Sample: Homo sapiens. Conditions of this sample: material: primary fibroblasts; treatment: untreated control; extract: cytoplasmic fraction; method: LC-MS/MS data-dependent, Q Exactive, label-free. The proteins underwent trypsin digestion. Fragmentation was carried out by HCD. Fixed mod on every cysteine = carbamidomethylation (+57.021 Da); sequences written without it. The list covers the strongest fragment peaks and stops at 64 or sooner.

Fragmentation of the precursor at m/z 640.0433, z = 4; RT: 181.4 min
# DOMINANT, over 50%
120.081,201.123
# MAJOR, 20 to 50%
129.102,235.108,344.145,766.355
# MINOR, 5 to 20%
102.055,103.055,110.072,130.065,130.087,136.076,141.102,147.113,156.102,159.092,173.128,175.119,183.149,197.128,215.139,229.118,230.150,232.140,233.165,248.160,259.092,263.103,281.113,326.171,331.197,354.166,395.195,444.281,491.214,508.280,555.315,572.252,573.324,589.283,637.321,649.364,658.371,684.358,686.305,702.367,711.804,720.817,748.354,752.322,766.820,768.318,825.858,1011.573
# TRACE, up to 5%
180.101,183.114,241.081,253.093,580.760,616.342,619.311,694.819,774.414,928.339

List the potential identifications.
DIDFLKEEEHDCFLEEIM(ox)TK - firm

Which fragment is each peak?
- y1, 147.113
- y2, 248.160
- y3, 395.195
- y4, 508.280
- y5, 637.321
- b2, 229.118
- b3, 344.145
- b4, 491.214
- b11²⁺, 686.305
- y1-H2O, 129.102
- y1-NH3, 130.087
- y2-H2O, 230.150
- y3-CH4SO, 331.197
- y4-CH4SO, 444.281
- y5-CH4SO, 573.324
- y5-H2O, 619.311
- y6-CH4SO, 702.367
- y6-H2O, 748.354
- a2, 201.123
- internal-DF-CO, 235.108
- internal-EE-H2O, 241.081
- internal-HD, 253.093
- internal-EE, 259.092
- internal-DF, 263.103
- imm(E), 102.055
- imm(H), 110.072
- imm(F), 120.081